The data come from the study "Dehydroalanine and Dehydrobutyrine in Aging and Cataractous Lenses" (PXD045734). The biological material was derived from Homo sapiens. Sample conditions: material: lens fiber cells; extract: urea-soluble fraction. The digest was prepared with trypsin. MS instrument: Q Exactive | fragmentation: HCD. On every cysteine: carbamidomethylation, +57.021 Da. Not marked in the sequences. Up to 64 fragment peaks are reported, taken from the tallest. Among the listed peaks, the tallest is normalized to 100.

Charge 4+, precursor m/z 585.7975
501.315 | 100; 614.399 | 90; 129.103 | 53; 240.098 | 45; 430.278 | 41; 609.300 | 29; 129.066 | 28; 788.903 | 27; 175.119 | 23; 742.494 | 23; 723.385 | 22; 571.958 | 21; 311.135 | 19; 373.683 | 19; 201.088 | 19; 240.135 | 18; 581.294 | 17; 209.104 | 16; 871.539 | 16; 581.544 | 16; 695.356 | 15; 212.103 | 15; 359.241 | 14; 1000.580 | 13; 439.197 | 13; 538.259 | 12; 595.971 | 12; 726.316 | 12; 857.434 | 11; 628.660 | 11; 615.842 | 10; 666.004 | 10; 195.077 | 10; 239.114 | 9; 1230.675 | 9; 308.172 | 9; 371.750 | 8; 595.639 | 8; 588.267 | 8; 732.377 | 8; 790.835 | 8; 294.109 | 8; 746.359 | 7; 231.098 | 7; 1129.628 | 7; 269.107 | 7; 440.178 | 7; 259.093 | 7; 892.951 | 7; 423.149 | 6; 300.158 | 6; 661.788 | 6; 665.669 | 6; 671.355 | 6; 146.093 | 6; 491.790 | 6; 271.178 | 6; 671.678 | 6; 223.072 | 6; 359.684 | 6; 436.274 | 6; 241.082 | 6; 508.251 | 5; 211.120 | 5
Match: QQAEVAHMSQTQ[Deamidated]EEKLAAALR
Estimated probability: 0.98
Competing matches: none
Calculated mass: 2339.1540 Da; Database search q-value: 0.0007; Source protein: Phakinin (BFSP2, Q13515); Residues: 298-318; Protein's organism: Homo sapiens
Assignments:
y1 175.119
int(AE) 201.088
int(AH) 209.104
int(TQ[Deamidated]) 231.098
b2-H2O 239.114
b2-NH3 240.098
int(Q[Deamidated]E-H2O) 241.082
int(Q[Deamidated]E) 259.093
int(HM) 269.107
y2-NH3 271.178
int(AEV) 300.158
int(VAH) 308.172
b3-NH3 311.135
y3 359.241
y7 2+ 371.750
b7-H2O 2+ 373.683
y4 430.278
y8 2+ 436.274
b4-H2O 439.197
b4-NH3 440.178
y9-H2O 2+ 491.790
y5 501.315
b5-H2O 538.259
y15 3+ 571.958
prec-H2O 4+ 581.294
prec-NH3 4+ 581.544
y16 3+ 595.639
y16 3+ M+1 595.971
b6-H2O 609.300
y6 614.399
y11 2+ 615.842
y17 3+ 628.660
b12-H2O 2+ 661.788
y12-NH3 2+ 671.355
y18 3+ 671.678
y19 3+ 695.356
y13 2+ 723.385
b13-H2O 2+ 726.316
y7 742.494
b7-H2O 746.359
y14 2+ 788.903
b14-H2O 2+ 790.835
y15 2+ 857.434
y8 871.539
y16 2+ 892.951
y9 1000.580
y10 1129.628
y11 1230.675